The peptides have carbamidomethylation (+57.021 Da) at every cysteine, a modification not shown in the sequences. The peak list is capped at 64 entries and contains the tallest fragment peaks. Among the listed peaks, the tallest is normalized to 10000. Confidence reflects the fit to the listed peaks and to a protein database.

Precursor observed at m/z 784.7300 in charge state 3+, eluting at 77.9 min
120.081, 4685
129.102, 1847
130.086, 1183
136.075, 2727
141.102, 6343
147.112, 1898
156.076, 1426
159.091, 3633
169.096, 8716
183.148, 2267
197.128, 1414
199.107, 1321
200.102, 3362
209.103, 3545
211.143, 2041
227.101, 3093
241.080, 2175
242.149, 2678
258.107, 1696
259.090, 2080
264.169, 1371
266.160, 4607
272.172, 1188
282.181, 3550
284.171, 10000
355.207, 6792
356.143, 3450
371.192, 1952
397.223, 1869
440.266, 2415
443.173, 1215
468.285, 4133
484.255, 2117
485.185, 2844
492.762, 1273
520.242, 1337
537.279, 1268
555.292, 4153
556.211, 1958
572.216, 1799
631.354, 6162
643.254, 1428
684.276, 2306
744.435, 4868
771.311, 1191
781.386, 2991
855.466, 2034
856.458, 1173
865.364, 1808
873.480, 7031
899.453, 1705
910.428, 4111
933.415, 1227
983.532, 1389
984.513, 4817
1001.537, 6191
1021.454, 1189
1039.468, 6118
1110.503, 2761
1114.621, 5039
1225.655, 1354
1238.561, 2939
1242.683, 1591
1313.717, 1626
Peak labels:
mz,ion
147.112,y1
284.171,y2
355.207,y3
631.354,y5
744.435,y6
873.480,y7
1001.537,y8
1114.621,y9
1242.683,y10
1313.717,y11
899.453,y15²⁺
169.096,b2
282.181,b3
555.292,b5
781.386,b7
910.428,b8
1039.468,b9
1110.503,b10
1238.561,b11
129.102,y1-H2O
130.086,y1-NH3
266.160,y2-H2O
855.466,y7-H2O
856.458,y7-NH3
983.532,y8-H2O
984.513,y8-NH3
492.762,y8-NH3²⁺
1225.655,y10-NH3
264.169,b3-H2O
537.279,b5-H2O
1021.454,b9-H2O
141.102,a2
183.148,internal PL-CO
199.107,internal PE-CO
200.102,internal AQ
209.103,internal AH
211.143,internal PL
227.101,internal PE
241.080,internal EE-H2O
242.149,internal QL
258.107,internal QE
259.090,internal EE
356.143,internal PEE
371.192,internal LQE
397.223,internal PLW
443.173,internal SPEE
484.255,internal PLWS
485.185,internal PEEE
684.276,internal PEEEAQ
136.075,Imm-Y
159.091,Imm-W
Sequences that fit: {"APLWSPEEEAQLQELYLAHK": "fair", "PALWSPEEEAQLQELYLAHK": "speculative"}
Two adjacent residues could be the other way round.

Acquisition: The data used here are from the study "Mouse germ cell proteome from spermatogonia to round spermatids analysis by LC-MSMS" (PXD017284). Sample organism: Mus musculus. Cleavage enzyme: trypsin. Run on Q Exactive HF, fragmented with HCD.